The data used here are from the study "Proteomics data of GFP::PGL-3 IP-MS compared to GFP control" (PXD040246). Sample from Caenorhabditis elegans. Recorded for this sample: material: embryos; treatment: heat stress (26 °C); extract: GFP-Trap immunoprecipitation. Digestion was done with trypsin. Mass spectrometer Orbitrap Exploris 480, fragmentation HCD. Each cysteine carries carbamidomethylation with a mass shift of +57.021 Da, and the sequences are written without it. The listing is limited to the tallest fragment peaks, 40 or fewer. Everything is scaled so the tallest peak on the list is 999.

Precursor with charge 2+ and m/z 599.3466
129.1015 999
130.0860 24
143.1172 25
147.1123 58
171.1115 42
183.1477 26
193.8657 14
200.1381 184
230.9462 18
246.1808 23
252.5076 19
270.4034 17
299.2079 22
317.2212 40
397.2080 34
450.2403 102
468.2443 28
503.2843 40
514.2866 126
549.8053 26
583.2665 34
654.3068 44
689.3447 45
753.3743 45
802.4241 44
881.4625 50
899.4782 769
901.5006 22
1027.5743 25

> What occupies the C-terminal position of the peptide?
That is lysine (K).

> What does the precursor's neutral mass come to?
Neutral mass: 1196.679 Da; formula: (m/z − 1.00728) × 2.

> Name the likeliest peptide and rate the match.
#1 VAKPLADADAVK, probability 99%

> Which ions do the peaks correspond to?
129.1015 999 y1-H2O
130.0860 24 y1-NH3
143.1172 25 a2
147.1123 58 y1
171.1115 42 b2
183.1477 26 unknown
193.8657 14 unknown
200.1381 184 AK internal
230.9462 18 unknown
246.1808 23 y2
252.5076 19 unknown
270.4034 17 unknown
299.2079 22 b3
317.2212 40 y3
397.2080 34 PLAD internal
450.2403 102 y9^2
468.2443 28 b10-NH3^2
503.2843 40 y5
514.2866 126 y10^2
549.8053 26 y11^2
583.2665 34 PLADAD internal
654.3068 44 unknown
689.3447 45 y7
753.3743 45 unknown
802.4241 44 y8
881.4625 50 b9
899.4782 769 y9
901.5006 22 unknown
1027.5743 25 y10

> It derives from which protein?
Protein disulfide-isomerase 2 (pdi-2, Q17770), residues 132 to 143.

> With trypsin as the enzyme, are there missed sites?
No missed cleavages.

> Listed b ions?
b2, b3 and b9.

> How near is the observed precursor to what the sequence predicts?
m/z calculated: 599.3455. Resulting error: +1.8 ppm.